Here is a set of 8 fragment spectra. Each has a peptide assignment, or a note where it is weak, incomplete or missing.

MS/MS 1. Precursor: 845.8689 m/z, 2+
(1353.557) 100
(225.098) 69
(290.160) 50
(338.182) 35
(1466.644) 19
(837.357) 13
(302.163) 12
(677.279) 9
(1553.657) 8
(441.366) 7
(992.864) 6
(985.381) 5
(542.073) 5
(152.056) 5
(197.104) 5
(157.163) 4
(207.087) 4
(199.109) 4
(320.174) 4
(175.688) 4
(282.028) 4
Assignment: HSLPEAANQC(+57.02)EFC(+57.02)K (confidence 90%)
PTMs: carbamidomethylation on C10 and carbamidomethylation on C13
Mass error: -0.4 ppm
Intensity explained: 73%
Species: Caenorhabditis elegans
Stretches of unproven order: P4-A7, N8-K14
Peak annotations:
197.104	a(2)
207.087	b(2)-H2O
225.098	b(2)
320.174	b(3)-H2O
338.182	b(3)
677.279	y(11)++
837.357	precursor-NH3++
985.381	y(7)
1353.557	y(11)
1466.644	y(12)
1553.657	y(13)

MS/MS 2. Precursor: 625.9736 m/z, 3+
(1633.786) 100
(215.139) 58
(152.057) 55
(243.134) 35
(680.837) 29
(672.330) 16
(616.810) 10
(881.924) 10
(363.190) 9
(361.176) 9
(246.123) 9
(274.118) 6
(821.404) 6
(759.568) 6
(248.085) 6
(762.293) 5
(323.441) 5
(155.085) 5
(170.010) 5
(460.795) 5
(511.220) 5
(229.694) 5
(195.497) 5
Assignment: LESWQEDEQRVLSEK (confidence 90%)
PTMs: none
Mass error: -1.1 ppm
Intensity explained: 70%
Species: Caenorhabditis elegans
Stretches of unproven order: S3-W4, E6-L12, S13-K15
Peak annotations:
215.139	a(2)
243.134	b(2)
246.123	int(SW-CO)
274.118	int(SW)
363.190	y(3)
616.810	y(10)++
672.330	y(11)-NH3++
680.837	y(11)++
881.924	y(14)++
1633.786	y(13)

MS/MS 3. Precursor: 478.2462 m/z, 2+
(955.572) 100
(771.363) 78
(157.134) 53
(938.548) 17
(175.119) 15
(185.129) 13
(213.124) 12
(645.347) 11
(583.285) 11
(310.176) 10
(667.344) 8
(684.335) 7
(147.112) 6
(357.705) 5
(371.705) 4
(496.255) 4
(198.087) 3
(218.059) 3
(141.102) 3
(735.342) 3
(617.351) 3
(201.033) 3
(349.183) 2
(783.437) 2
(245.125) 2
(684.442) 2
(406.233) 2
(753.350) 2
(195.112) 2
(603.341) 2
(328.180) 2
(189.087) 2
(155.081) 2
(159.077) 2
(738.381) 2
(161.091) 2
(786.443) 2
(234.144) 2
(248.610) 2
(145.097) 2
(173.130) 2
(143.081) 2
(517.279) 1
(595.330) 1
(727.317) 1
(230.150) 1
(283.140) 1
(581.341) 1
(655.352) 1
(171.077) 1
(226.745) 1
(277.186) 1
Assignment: AISTSFSSR (confidence 99%)
PTMs: none
Mass error: +0.8 ppm
Intensity explained: 46%
Species: Caenorhabditis elegans
Stretches of unproven order: A1-I2
Peak annotations:
157.134	a(2)
161.091	int(ST-CO)
171.077	int(ST-H2O)
175.119	y(1)
185.129	b(2)
189.087	int(ST)
245.125	y(2)-NH3
283.140	y(5)-H2O++
349.183	y(3)
496.255	y(4)
583.285	y(5)
684.335	y(6)
753.350	y(7)-H2O
771.363	y(7)

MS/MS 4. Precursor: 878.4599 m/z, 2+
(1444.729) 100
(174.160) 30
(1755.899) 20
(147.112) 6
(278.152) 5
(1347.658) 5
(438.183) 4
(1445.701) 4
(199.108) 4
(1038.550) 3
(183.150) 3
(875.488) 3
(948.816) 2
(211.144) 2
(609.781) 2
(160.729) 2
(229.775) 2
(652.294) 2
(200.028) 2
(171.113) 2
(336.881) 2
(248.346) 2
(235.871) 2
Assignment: IPTPPNTSGVQLIC(+57.02)MK (confidence 90%)
PTMs: carbamidomethylation on C14
Mass error: -0.4 ppm
Intensity explained: 72%
Species: Caenorhabditis elegans
Stretches of unproven order: I1-P2, P5-I13
Peak annotations:
147.112	y(1)
171.113	int(PT-CO)
183.150	a(2)
199.108	int(PT)
211.144	b(2)
278.152	y(2)
438.183	y(3)
1347.658	y(12)
1444.729	y(13)
1755.899	precursor

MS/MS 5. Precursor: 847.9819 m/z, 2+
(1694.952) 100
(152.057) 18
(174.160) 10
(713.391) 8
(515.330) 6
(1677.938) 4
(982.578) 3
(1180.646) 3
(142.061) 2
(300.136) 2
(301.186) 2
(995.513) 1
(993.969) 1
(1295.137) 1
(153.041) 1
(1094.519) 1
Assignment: RTGAIVDVPVGDGLLGR (confidence 60%)
Peak annotations:
515.330	y(5)
713.391	b(7)
982.578	y(10)
1180.646	b(12)
1694.952	precursor

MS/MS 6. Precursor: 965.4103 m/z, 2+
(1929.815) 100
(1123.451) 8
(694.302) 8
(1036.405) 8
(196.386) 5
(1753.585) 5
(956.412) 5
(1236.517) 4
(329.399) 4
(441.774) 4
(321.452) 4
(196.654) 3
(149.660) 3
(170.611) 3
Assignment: KSEFSDLSGGDSDEEAEK (confidence 60%)
Peak annotations:
694.302	b(6)
956.412	precursor-H2O++
1036.405	y(10)
1123.451	y(11)
1236.517	y(12)
1929.815	precursor

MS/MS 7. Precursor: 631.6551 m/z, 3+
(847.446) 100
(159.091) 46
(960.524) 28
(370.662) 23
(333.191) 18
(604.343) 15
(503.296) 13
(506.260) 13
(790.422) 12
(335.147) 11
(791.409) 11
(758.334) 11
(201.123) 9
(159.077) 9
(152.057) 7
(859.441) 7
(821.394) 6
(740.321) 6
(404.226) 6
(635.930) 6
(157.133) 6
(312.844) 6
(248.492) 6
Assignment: SAASNYKIPNPNIDFNK (confidence 60%)
Peak annotations:
159.077	b(2)
847.446	y(7)
859.441	y(15)-NH3++

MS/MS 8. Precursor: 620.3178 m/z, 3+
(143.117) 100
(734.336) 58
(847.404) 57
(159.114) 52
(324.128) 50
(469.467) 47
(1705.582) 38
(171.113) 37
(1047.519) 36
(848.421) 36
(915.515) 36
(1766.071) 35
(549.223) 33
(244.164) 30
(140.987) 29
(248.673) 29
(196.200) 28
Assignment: GLDIEGVQTVINMNMPK (confidence 90%)
PTMs: none
Mass error: -0.7 ppm
Intensity explained: 44%
Species: Caenorhabditis elegans
Stretches of unproven order: G1-L2, D3-Q8, T9-V10, N12-M15, P16-K17
Peak annotations:
143.117	a(2)
171.113	b(2)
244.164	y(2)
734.336	y(6)
847.404	y(7)
1047.519	y(9)

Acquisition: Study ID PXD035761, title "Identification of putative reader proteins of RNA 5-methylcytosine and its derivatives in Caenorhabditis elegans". The material is from Caenorhabditis elegans. For digestion, trypsin was used. The instrument was Q Exactive. These are deconvoluted peaks, so an ion of higher charge, the precursor included, can appear at its 1+ m/z.